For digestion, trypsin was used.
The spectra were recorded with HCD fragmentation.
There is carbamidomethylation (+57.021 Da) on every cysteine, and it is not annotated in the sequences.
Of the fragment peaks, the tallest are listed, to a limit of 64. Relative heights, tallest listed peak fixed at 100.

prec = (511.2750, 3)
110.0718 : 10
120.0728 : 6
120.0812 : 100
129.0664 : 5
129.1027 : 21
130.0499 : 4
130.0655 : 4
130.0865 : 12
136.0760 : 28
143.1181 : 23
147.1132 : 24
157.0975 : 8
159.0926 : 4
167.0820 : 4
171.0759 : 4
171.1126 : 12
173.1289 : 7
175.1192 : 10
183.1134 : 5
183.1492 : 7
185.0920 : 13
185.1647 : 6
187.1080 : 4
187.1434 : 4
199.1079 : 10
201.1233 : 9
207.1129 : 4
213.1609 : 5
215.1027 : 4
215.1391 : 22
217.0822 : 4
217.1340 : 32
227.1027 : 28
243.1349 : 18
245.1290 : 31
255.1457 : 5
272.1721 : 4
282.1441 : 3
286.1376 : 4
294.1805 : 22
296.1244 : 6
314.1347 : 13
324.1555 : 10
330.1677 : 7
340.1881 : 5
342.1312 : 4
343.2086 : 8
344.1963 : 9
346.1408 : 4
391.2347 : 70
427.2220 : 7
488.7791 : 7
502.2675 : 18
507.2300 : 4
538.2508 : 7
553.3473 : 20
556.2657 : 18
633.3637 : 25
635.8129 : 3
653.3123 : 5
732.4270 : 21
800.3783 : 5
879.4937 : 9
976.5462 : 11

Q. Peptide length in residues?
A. It contains 13 residues.

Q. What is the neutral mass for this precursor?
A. The calculation (m/z − 1.00728) × 3 returns 1530.803 Da.

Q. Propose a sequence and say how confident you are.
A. {"LESPEPFVLEPFK": "confident, 99%"}

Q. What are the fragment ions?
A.
  120.0812 imm(F)
  129.1027 y1-H2O
  130.0865 y1-NH3
  147.1132 y1
  157.0975 internal-SP-CO
  167.0820 internal-SP-H2O
  185.0920 internal-SP
  185.1647 internal-VL-CO
  199.1079 internal-PE-CO
  213.1609 internal-VL
  215.1391 a2
  217.0822 internal-ES
  217.1340 internal-PF-CO
  227.1027 internal-PE
  243.1349 b2
  245.1290 internal-PF
  294.1805 y2
  296.1244 internal-ESP-H2O
  314.1347 internal-ESP
  324.1555 internal-PEP
  330.1677 b3
  340.1881 internal-LEP
  344.1963 internal-PFV
  391.2347 y3
  427.2220 b4
  488.7791 y8²⁺
  502.2675 y4-H2O
  538.2508 b5-H2O
  556.2657 b5
  633.3637 y5
  653.3123 b6
  732.4270 y6
  800.3783 b7
  879.4937 y7
  976.5462 y8

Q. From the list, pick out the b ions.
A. b2, b3, b4, b5, b6 and b7.